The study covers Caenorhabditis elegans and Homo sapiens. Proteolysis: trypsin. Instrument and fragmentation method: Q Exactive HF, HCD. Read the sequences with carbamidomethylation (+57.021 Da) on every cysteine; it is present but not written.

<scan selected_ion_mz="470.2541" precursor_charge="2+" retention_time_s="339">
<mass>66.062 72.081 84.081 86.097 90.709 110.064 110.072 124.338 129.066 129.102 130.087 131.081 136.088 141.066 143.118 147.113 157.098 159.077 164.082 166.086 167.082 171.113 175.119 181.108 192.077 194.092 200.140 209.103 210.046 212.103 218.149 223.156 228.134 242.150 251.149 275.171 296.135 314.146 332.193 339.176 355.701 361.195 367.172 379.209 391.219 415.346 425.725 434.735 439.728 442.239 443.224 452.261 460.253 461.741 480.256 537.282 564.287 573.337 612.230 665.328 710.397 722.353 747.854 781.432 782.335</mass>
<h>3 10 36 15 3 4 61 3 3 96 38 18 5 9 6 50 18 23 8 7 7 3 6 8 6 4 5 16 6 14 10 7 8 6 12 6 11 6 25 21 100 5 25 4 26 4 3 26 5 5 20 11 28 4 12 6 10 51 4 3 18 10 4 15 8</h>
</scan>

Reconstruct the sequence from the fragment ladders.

The precursor at m/z 470.2541 with charge 2+ has a neutral mass of 938.494 Da.

Here is the y series, read from the C-terminus and starting from water plus a proton (19.018):
y1 147.113: +128.095 = K
y2 218.149: +71.036 = A
y3 275.171: +57.022 = G
y4 332.193: +57.022 = G
y5 460.253: +128.060 = Q
y6 573.337: +113.084 = L/I
y7 710.397: +137.060 = H
y8 781.432: +71.035 = A
From the final y ion to the full peptide (MH+): 158.07 = perhaps A + S, or G + T (order unknown)

The b series goes from the N-terminus, and its starting value is a proton (1.007):
b2 159.077: +158.070 = perhaps A + S, or G + T (order unknown)
b4 367.172: +208.095 = perhaps A + H (order unknown)
b5 480.256: +113.084 = L/I
b? 722.353: +242.097 = perhaps N + Q (order unknown)
Between the last b ion and the whole peptide (MH+ - H2O): 199.14 = perhaps A + K (order unknown)

These singly charged ions give only part of the sequence: [gap 158.070]AHLQGGAK. L = Leu or Ile.

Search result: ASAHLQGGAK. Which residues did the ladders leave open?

158.070: AS, 158.069 by calculation
Whole peptide: calculated 938.493 Da, measured 938.494.

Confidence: high
Fragment matches: 355.701 y7++, 129.102 y1-H2O+, 110.072 imm H, 573.337 y6+, 147.113 y1+, 130.087 y1-NH3+, 84.081 imm K-NH3, 460.253 y5+, 434.735 y9++, 391.219 y8++, 332.193 y4+, 367.172 b4+, 159.077 b2+, 339.176 a4+, 443.224 y5-NH3+, 131.081 a2+, 710.397 y7+, 209.103 int AH, 86.097 imm L/I, 781.432 y8+, 212.103 b3-H2O+, 480.256 b5+, 251.149 int HL, 452.261 a5+, 296.135 int SAH, 722.353 b8+, 218.149 y2+, 141.066 b2-H2O+, 181.108 int AH-CO, 223.156 int HL-CO, 314.146 int QGGA, 275.171 y3+, 242.150 int LQ, 200.140 y2-H2O+, 379.209 int HLQ, 461.741 p-NH3++, 425.725 y9-H2O++, 129.066 int GA